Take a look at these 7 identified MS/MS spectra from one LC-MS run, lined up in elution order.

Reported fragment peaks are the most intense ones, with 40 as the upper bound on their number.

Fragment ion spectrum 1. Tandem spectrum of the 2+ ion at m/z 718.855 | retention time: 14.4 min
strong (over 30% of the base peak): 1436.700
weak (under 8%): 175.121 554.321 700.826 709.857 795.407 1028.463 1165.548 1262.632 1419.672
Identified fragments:
175.121  y1
795.407  y7
1028.463  b9
1165.548  b10
709.857  parent-H2O++
1436.700  parent
Suggested sequence: NRNEQESAVHPR
Match confidence: 0.90
Matched intensity: 94%
Bonds covered: 4 of 11
Protein match: Drebrin-like protein (DBNL, Q9UJU6)

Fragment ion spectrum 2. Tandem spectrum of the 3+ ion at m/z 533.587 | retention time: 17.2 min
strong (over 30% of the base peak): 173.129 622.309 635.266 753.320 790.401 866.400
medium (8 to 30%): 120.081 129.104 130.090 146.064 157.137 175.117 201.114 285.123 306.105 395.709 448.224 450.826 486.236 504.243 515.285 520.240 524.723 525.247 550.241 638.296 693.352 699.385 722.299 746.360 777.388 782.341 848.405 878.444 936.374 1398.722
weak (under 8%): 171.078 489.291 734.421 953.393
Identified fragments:
175.117  y1
622.309  y6
693.352  y7
790.401  y8
395.709  y8++
550.241  b5
486.236  b5-CH4SO
504.243  internal-PFTAS
120.081  immonium F
Suggested sequence: SAM[Oxidation]PFTASPASSTTAR
Match confidence: 0.90
Matched intensity: 24%
Bonds covered: 5 of 15
Protein match: PDZ and LIM domain protein 1 (PDLIM1, O00151)

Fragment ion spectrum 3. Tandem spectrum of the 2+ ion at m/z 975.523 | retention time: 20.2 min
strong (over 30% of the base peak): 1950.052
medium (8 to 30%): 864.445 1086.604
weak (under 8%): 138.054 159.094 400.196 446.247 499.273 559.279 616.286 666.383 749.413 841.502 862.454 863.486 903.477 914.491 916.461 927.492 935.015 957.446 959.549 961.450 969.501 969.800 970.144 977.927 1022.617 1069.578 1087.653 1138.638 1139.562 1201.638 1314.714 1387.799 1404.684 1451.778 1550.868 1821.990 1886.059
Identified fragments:
1086.604  y10
1201.638  y11
1314.714  y12
1451.778  y13
1550.868  y14
400.196  b3
499.273  b4
749.413  b6
864.445  b7
1022.617  y10-CH4SO
1069.578  y10-NH3
1950.052  parent
159.094  immonium W
Suggested sequence: NVWVHLDGPGVTRPM[Oxidation]KK
Match confidence: 0.90
Matched intensity: 68%
Bonds covered: 5 of 16
Protein match: Coagulation factor XIII A chain (F13A1, P00488)

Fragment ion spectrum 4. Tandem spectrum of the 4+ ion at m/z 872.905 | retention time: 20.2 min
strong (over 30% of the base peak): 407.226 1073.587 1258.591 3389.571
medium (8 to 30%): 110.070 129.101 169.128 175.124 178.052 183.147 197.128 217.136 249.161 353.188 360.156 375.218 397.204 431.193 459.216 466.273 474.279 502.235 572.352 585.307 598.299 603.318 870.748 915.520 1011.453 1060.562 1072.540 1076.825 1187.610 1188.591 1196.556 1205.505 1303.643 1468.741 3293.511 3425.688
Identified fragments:
474.279  y3
915.520  y7
1073.587  y9
1188.591  y10
1303.643  y11
3389.571  y31
197.128  b2
459.216  b4
585.307  y4-NH3
360.156  internal-PFD
431.193  internal-PFDA
110.070  immonium H
Suggested sequence: VPFDAATLHTSTAM[Oxidation]AAQHGM[Oxidation]DDDGTGQKQIWR
Match confidence: 0.90
Matched intensity: 33%
Bonds covered: 8 of 31
Protein match: Gelsolin (GSN, P06396)

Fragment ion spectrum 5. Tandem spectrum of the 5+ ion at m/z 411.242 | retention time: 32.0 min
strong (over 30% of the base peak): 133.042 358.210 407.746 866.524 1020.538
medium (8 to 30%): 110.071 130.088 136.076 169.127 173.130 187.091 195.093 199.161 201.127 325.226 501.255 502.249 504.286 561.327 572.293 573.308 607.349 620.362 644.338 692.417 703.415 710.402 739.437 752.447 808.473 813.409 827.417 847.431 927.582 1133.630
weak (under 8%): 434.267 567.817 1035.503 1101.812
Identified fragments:
866.524  y7
325.226  b3
358.210  b7++
407.746  b8++
927.582  b9
752.447  y6-NH3
692.417  internal-PLRPVE
110.071  immonium H
Suggested sequence: KPVVPGHVLVC[Carbamidomethyl]PLRPVER
Match confidence: 0.85
Matched intensity: 35%
Bonds covered: 5 of 17
Protein match: Bis(5'-adenosyl)-triphosphatase (FHIT, P49789)

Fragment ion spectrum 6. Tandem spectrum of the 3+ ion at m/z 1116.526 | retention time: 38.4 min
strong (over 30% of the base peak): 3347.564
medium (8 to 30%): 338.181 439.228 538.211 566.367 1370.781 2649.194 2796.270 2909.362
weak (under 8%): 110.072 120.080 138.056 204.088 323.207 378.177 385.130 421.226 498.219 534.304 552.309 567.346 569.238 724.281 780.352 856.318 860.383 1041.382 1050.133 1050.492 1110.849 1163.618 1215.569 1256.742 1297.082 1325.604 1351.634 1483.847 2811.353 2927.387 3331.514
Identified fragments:
378.177  y3
538.211  y4
724.281  y6
1041.382  y9
2649.194  y23
2796.270  y24
2909.362  y25
338.181  b3
439.228  b4
552.309  b5
421.226  b4-H2O
534.304  b5-H2O
1110.849  parent-NH3+++
3347.564  parent
110.072  immonium H
120.080  immonium F
Suggested sequence: SLHTLFGDKLC[Carbamidomethyl]TVATLRETYGEMADC[Carbamidomethyl]C[Carbamidomethyl]AK
Match confidence: 0.90
Matched intensity: 67%
Bonds covered: 8 of 28
Protein match: Albumin (ALB, P02768)

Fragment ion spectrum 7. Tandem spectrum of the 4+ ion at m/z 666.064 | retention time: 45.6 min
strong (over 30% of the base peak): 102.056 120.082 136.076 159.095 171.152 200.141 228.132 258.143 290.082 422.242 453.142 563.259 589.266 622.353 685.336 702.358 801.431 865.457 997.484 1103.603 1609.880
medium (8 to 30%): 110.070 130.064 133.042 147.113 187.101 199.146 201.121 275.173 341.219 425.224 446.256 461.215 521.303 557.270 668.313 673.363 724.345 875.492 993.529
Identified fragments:
147.113  y1
275.173  y2
422.242  y3
521.303  y4
622.353  y5
865.457  y7
589.266  b5
702.358  b6
801.431  b7
258.143  y2-NH3
685.336  b6-NH3
290.082  internal-C[Carbamidomethyl]E
453.142  internal-YC[Carbamidomethyl]E
102.056  immonium E
120.082  immonium F
133.042  immonium C(cam)
136.076  immonium Y
Suggested sequence: ANQQFLVYC[Carbamidomethyl]EIDGSGNGWTVFQK
Match confidence: 0.90
Matched intensity: 49%
Bonds covered: 9 of 22
Protein match: Fibrinogen gamma chain (FGG, P02679)

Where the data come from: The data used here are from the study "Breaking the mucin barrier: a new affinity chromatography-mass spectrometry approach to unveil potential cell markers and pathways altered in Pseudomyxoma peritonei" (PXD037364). The study's record names Homo sapiens and Trypanosoma cruzi cruzi. Protein digestion was performed with trypsin. Which instrument? TripleTOF 6600.